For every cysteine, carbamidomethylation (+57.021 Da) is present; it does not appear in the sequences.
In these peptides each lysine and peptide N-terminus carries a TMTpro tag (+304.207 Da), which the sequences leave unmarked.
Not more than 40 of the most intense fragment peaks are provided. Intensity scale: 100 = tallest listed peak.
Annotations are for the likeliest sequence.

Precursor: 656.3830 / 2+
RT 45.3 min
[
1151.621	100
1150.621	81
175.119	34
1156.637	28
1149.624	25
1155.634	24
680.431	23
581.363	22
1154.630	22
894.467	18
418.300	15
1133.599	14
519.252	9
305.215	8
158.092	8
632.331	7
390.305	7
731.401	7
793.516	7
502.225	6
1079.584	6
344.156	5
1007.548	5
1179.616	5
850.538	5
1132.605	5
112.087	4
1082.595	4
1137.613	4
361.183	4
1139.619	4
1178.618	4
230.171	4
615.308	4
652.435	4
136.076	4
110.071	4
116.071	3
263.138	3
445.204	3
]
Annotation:
y1 175.12
y3 361.18
y5 519.25
y6 632.33
y7 731.40
y8 894.47
b1 418.30
b2 581.36
b3 680.43
b4 793.52
b5 850.54
y1-NH3 158.09
y3-NH3 344.16
y4-NH3 445.20
y5-NH3 502.23
y6-NH3 615.31
a1 390.31
a3 652.44
imm R-NH3 112.09
imm Y 136.08
intact tag 305.22
Best hit: LYVIGTGER (near certain)
Modified residues: only the fixed ones | Formula: C53[13C]7H99N13[15N]2O17 | Precursor mass error: -0.3 ppm | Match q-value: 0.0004 | Residues the ladder does not order: G7-E8

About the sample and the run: The sample was taken from Homo sapiens. Recorded for this sample: material: cells. The sample was digested using trypsin. Fragmented using HCD.